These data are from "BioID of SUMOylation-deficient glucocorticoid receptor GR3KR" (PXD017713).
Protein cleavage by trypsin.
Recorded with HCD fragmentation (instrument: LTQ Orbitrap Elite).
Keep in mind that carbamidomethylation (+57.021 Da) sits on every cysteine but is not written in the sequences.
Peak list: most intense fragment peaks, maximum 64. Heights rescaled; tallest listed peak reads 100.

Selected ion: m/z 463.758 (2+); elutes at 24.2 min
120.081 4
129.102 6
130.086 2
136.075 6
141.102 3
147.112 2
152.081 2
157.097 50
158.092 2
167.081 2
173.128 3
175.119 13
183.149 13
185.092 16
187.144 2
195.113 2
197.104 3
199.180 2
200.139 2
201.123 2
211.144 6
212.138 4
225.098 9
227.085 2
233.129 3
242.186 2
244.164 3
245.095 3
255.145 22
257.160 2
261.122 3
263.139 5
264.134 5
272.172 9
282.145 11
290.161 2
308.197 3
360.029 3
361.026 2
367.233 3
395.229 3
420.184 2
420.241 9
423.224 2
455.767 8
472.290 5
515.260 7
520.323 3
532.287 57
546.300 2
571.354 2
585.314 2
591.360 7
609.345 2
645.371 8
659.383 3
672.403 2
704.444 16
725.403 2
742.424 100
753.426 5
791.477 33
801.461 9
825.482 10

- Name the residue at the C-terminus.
  Arginine [R].

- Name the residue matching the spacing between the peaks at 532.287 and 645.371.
  The two peaks differ by 113.084; this matches leucine or isoleucine (L/I), residue mass 113.084.

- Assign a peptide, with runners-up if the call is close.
  SPPIPYPR
Certainty: 99%

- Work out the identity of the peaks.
  136.08 (Y immonium), 157.10 (a2), 158.09 (y1-NH3), 167.08 (b2-H2O), 175.12 (y1), 183.15 (int(PI-CO)), 185.09 (b2), 195.11 (int(PP)), 211.14 (int(PI)), 233.13 (int(PY-CO)), 255.15 (y2-NH3), 261.12 (int(PY)), 264.13 (b3-H2O), 272.17 (y2), 282.15 (b3), 308.20 (int(PPI)), 367.23 (a4), 395.23 (b4), 420.24 (y7^2+), 515.26 (y4-NH3), 532.29 (y4), 645.37 (y5), 725.40 (y6-NH3), 742.42 (y6)

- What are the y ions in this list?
  y1, y2, y4, y5, y6 and y7.

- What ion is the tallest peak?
  m/z 742.424 is due to y6, that is, the last 6 residues (PIPYPR), charge 1+.